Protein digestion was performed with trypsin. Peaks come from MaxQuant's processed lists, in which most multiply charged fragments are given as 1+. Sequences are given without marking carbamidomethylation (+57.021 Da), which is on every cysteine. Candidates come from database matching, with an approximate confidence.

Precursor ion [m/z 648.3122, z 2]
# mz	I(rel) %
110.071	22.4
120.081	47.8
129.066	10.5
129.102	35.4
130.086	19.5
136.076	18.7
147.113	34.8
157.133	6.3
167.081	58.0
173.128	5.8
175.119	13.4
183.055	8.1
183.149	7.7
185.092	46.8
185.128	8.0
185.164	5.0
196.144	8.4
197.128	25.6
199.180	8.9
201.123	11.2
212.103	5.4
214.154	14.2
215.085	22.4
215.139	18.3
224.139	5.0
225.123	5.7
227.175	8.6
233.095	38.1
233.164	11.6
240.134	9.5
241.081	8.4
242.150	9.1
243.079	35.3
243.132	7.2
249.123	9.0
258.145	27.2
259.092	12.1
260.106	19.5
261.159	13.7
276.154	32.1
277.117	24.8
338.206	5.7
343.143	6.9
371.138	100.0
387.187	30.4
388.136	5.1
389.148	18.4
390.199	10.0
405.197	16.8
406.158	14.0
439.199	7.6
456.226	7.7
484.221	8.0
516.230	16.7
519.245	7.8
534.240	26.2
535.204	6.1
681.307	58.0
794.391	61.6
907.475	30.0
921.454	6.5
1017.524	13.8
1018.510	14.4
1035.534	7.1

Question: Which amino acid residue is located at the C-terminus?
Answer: K (lysine).

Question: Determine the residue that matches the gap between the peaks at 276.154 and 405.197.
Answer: The spacing comes out at 129.043. That corresponds to glutamate (E), residue mass 129.043.

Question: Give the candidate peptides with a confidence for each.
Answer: EMQILFEEEK
Match probability: 0.99

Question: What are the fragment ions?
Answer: 120.081 -> immonium F | 129.102 -> y1-H2O+ | 130.086 -> y1-NH3+ | 147.113 -> y1+ | 199.180 -> int. IL-CO | 214.154 -> int. QI-CO | 227.175 -> int. IL | 233.095 -> a2+ | 233.164 -> int. LF-CO | 241.081 -> int. EE-H2O | 242.150 -> int. QI | 243.079 -> b2-H2O+ | 249.123 -> int. FE-CO | 258.145 -> y2-H2O+ | 259.092 -> int. EE | 260.106 -> int. MQ | 261.159 -> int. LF | 276.154 -> y2+ | 277.117 -> int. FE | 371.138 -> b3-H2O+ | 387.187 -> y3-H2O+ | 388.136 -> int. EEE | 389.148 -> b3+ | 390.199 -> int. LFE | 405.197 -> y3+ | 406.158 -> int. FEE | 484.221 -> b4-H2O+ | 516.230 -> y4-H2O+ | 519.245 -> int. LFEE | 534.240 -> y4+ | 535.204 -> int. FEEE | 681.307 -> y5+ | 794.391 -> y6+ | 907.475 -> y7+ | 1017.524 -> y8-H2O+ | 1018.510 -> y8-NH3+ | 1035.534 -> y8+